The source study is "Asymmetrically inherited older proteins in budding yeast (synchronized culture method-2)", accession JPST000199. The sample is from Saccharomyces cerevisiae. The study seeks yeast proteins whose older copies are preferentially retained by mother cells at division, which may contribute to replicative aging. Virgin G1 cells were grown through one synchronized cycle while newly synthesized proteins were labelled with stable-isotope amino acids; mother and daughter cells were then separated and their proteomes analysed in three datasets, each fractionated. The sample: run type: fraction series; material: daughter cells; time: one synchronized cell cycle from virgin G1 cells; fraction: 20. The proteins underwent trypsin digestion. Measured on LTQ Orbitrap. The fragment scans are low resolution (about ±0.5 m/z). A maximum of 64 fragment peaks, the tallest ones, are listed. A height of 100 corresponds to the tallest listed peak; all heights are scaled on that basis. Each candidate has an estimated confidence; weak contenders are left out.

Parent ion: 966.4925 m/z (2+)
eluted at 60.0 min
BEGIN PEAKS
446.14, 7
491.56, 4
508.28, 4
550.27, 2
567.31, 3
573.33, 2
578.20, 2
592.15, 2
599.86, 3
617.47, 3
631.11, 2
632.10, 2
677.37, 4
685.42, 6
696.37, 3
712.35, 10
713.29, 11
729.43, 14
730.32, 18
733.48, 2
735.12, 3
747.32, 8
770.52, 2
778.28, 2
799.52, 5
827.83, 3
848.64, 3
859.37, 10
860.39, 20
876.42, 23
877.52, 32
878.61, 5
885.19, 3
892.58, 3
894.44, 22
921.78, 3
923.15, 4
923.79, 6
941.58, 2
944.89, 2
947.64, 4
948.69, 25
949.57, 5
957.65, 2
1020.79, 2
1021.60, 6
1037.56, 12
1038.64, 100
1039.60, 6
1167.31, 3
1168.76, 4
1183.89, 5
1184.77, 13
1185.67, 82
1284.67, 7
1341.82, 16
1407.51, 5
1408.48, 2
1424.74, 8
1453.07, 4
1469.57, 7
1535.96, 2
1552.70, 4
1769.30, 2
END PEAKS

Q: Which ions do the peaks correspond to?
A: 508.28 (y4); 770.52 (y6 +YV); 941.58 (y8 +GN); 1038.64 (y9 +P); 1185.67 (y10 +F); 1284.67 (y11 +V); 1341.82 (y12 +G); 799.52 (y14++ +QQ); 885.19 (y16++ +NG); 747.32 (b7); 894.44 (b8 +F); 1424.74 (b13); 1552.70 (b14 +Q); 1021.60 (y9-NH3); 1168.76 (y10-NH3); 446.14 (b4-NH3); 573.33 (b5-H2O); 729.43 (b7-H2O); 730.32 (b7-NH3); 876.42 (b8-H2O); 877.52 (b8-NH3); 1407.51 (b13-NH3); 957.65 (precursor-H2O++); 878.61 (b8-NH3 isotope); 1039.60 (y9 isotope); 1408.48 (b13-NH3 isotope)

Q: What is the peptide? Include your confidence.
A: YNGQQGVFPGNYVQLNK(+6) [firm, 99%]

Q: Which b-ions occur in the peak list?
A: b7, b8, b13 and b14.